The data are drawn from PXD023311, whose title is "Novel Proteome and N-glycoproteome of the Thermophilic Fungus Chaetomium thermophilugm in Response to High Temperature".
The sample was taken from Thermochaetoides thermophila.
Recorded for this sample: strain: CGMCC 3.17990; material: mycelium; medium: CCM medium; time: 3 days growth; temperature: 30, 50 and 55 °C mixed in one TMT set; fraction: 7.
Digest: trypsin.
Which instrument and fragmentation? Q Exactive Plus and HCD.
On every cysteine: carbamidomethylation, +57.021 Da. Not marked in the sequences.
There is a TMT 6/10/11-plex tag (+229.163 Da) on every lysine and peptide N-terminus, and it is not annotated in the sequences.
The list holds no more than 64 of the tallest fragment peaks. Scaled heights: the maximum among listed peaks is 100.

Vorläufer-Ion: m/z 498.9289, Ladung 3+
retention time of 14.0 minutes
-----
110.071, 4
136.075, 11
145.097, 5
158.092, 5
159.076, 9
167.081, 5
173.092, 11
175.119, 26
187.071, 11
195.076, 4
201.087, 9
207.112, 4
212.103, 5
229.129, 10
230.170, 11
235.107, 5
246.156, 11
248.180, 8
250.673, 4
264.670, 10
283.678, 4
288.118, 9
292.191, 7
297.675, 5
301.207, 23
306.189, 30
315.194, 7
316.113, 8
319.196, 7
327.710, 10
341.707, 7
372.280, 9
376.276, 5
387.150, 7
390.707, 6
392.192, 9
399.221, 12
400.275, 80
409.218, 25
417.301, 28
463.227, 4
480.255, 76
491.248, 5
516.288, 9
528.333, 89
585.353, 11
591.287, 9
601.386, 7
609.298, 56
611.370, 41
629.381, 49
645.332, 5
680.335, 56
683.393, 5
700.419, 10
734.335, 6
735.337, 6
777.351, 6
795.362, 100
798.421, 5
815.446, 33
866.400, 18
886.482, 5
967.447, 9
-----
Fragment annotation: y(1) at 175.119 | y(2) at 246.156 | y(3) at 409.218 | y(4) at 480.255 | y(5) at 609.298 | y(6) at 680.335 | y(7) at 795.362 | y(8) at 866.400 | y(9) at 967.447 | b(1) at 301.207 | b(2) at 400.275 | b(3) at 528.333 | b(4) at 629.381 | b(5) at 700.419 | b(6) at 815.446 | b(7) at 886.482 | y(1)-NH3 at 158.092 | y(2)-NH3 at 229.129 | y(3)-NH3 at 392.192 | y(4)-NH3 at 463.227 | y(5)-H2O at 591.287 | y(7)-H2O at 777.351 | b(4)-H2O at 611.370 | b(5)-NH3 at 683.393 | b(6)-NH3 at 798.421 | a(2) at 372.280 | a(4) at 601.386 | int TA-CO at 145.097 | int AD-CO at 159.076 | int TA at 173.092 | int AD at 187.071 | int AE at 201.087 | int AY-CO at 207.112 | int AY at 235.107 | int TAD at 288.118 | int DAE at 316.113 | int ADAE at 387.150 | Y immonium at 136.075 | intact tag at 230.170
Peptide call: AVQTADAEAYAR
Assignment confidence: 0.99
Modifications: only the fixed ones
Precursor mass error: -1.9 ppm
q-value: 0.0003